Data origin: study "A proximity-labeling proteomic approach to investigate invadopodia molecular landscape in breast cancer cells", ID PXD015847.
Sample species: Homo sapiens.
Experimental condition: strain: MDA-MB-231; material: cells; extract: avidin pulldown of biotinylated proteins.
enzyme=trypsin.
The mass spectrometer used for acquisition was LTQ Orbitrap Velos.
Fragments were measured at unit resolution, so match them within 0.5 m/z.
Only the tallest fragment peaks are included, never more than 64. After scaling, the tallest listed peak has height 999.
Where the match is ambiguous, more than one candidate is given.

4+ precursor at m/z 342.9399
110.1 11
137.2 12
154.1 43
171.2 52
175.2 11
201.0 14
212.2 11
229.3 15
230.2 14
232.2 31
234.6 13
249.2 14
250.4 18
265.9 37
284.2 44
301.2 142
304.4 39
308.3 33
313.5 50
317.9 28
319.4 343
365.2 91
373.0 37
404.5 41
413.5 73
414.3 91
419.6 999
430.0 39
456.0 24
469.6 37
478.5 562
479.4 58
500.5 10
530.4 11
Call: IYHPNVDK[Carbamidomethyl]LGR (prob. 0.65); IYHPNVD[Carbamidomethyl]KLGR (prob. 0.10)
These differ only in where the modification sits.
Interpreted peaks for the first candidate: 232.2 -> y2, 319.4 -> y8^3, 365.2 -> y9^3, 373.0 -> y6^2, 414.3 -> b3, 419.6 -> y10^3, 430.0 -> y7^2, 478.5 -> y8^2